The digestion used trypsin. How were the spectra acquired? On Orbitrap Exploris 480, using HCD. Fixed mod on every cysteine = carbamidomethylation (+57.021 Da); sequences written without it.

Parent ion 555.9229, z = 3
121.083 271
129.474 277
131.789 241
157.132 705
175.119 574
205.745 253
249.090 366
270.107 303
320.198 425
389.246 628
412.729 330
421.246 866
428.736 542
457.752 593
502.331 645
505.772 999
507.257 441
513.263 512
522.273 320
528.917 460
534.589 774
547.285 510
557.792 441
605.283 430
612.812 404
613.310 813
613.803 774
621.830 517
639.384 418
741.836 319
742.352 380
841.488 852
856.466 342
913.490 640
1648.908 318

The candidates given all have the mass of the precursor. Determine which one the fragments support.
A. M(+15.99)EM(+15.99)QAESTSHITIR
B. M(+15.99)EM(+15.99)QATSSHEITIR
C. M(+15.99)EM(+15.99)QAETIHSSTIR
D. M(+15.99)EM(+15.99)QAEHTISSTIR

Answer: A
b and y ions matched to peaks: 8 for A, 6 for B, 6 for C and 6 for D.

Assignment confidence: 0.99
Annotation: y1 at 175.119, a2 at 249.090, y5++ at 320.198, y3 at 389.246, y8++ at 457.752, y4 at 502.331, y9-H2O++ at 513.263, y9++ at 522.273, precursor-CH4SO+++ at 534.589, y10++ at 557.792, y11-H2O++ at 612.812, y11-NH3++ at 613.310, y5 at 639.384